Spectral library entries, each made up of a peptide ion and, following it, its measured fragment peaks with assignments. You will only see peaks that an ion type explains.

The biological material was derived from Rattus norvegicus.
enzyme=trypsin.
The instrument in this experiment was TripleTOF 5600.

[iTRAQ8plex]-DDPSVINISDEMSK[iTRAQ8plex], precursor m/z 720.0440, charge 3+
200.139 13 int. IN-28
228.133 12 int. IN
305.208 7 whole tag
420.234 37 b1
451.316 12 y1
535.268 100 b2
538.343 27 y2
669.387 13 y3
701.347 25 b4-18
818.410 29 b5
931.487 15 b6
1000.506 18 y6
1045.541 7 b7
ID confidence: 99%